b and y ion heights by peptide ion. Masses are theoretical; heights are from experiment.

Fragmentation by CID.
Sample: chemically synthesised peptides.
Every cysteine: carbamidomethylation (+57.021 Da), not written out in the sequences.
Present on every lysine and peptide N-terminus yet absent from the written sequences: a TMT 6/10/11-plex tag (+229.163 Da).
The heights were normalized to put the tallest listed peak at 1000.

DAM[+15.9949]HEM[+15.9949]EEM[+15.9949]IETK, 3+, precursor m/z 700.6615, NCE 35
- 345.197 53 "b1"
- 376.276 263 "y1"
- 415.189 158 "b5++"
- 477.323 631 "y2"
- 488.707 211 "b6++"
- 553.228 316 "b7++"
- 563.270 53 "b3"
- 606.366 1000 "y3"
- 617.750 684 "b8++"
- 636.307 211 "y8++"
- 691.267 263 "b9++"
- 719.450 421 "y4"
- 747.809 421 "b10++"
- 812.331 579 "b11++"
- 829.371 105 "b5"
- 862.854 53 "b12++"
- 866.485 263 "y5"
- 878.394 53 "y12++"
- 995.528 105 "y6"
- 1124.571 53 "y7"

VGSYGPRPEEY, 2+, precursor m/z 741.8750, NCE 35
- 329.239 50 "b1"
- 386.260 30 "b2"
- 473.292 150 "b3"
- 505.733 10 "y8++"
- 522.295 90 "b8++"
- 537.219 60 "y4"
- 577.759 40 "y10++"
- 586.817 320 "b9++"
- 636.355 130 "b4"
- 651.338 1000 "b10++"
- 693.377 100 "b5"
- 790.430 30 "b6"
- 847.394 60 "y7"
- 946.531 50 "b7"
- 1010.458 50 "y8"
- 1043.583 30 "b8"
- 1097.490 30 "y9"
- 1154.511 150 "y10"
- 1172.626 30 "b9"

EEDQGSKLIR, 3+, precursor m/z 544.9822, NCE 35
- 175.119 40 "y1"
- 288.203 10 "y2"
- 359.213 30 "b1"
- 451.803 20 "y6++"
- 488.255 50 "b2"
- 515.832 1000 "y7++"
- 573.346 60 "y8++"
- 603.282 540 "b3"
- 616.830 140 "b7++"
- 637.867 40 "y9++"
- 673.372 220 "b8++"
- 729.914 250 "b9++"
- 731.341 70 "b4"
- 875.394 10 "b6"